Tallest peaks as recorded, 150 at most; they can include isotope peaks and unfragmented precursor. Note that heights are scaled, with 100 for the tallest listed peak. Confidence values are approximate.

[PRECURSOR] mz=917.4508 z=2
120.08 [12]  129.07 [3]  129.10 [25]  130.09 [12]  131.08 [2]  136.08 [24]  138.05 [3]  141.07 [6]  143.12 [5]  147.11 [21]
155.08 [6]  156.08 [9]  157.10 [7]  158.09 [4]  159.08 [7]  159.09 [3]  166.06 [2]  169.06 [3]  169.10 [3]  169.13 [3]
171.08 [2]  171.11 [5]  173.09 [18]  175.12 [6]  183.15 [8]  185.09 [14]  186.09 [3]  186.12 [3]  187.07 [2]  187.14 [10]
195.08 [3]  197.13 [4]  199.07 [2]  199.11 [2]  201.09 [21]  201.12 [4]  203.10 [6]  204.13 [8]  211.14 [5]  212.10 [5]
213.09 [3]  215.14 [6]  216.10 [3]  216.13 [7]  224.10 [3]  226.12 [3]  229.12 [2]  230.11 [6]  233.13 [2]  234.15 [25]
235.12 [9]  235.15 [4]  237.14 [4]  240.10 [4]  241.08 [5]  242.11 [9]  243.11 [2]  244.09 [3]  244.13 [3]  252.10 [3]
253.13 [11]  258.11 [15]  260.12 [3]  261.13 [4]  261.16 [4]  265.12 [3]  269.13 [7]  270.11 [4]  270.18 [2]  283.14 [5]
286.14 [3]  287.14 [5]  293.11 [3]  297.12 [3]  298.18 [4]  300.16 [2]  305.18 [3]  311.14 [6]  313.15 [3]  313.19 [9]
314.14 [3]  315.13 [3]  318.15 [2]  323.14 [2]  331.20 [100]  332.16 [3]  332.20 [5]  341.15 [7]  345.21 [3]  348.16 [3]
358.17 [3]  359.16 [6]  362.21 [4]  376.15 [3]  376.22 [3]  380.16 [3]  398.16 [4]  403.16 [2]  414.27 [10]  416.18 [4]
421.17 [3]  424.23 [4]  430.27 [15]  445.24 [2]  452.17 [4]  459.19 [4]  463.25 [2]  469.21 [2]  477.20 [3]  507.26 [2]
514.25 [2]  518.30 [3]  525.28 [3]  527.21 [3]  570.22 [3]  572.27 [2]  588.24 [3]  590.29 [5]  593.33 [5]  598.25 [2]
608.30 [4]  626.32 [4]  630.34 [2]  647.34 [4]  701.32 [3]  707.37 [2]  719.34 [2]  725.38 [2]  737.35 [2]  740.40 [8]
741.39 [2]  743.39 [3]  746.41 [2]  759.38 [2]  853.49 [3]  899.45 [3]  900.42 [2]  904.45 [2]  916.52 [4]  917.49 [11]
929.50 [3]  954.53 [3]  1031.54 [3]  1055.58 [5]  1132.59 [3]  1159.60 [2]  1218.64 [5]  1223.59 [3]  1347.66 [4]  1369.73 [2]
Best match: AEGTQEYTTLFYVPSK
Match confidence: very strong, 99%
Mods: none
Share of listed intensity explained: 57%
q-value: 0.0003
From protein: Chaperone protein HtpG (htpG, P61188)
Organism: Treponema denticola
Neutral mass: 1832.887 Da
Stretches of unproven order: A1-E2, Q5-E6
Fragment assignments: y3 (331.20); y2 (234.15); y1-H2O (129.10); immonium Y (136.08); y1 (147.11); b2 (201.09); a2 (173.09); y4 (430.27); b3 (258.11); int(PS) (185.09); y1-NH3 (130.09); immonium F (120.08); int(TL-CO) (187.14); y3-H2O (313.19); y6 (740.40); y2-H2O (216.13); int(GTQ-H2O) (269.13); int(PS-CO) (157.10); b4-H2O (341.15); int(GT) (159.08); int(TT) (203.10); a3 (230.11); int(TL) (215.14); int(FY) (311.14); int(GT-H2O) (141.07); b4 (359.16); y9 (1055.58); y3 iso1 (332.20); int(GTQ) (287.14); y10 (1218.64); y5 (593.33); int(FY-CO) (283.14); int(VP) (197.13); int(TLF) (362.21); int(EGTQ) (416.18); b3-H2O (240.10); y8 (954.53); int(EY) (293.11); int(VP-CO) (169.13); int(QEY) (421.17); int(YT) (265.12); y7 (853.49); int(TLFY) (525.28); int(GT-CO) (131.08); int(TTLF) (463.25); b5-H2O (469.21); b6-H2O (598.25); int(FYVP) (507.26); int(QEY-H2O) (403.16)
Probably co-isolated: EGQSPLFM[+15.9949]GLESEPIGK (2+), giving b2 (187.07); y2 (204.13); b3 (315.13); y4 (414.27); y6 (630.34); y9 (929.50); y11 (1223.59)

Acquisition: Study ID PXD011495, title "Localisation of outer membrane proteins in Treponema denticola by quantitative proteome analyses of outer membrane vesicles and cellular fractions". The sample under study is from Treponema denticola ATCC 35405. The sample: strain: ATCC 35405. Peptides were produced with trypsin as the protease. Fragment spectra were generated by HCD and measured on Q Exactive.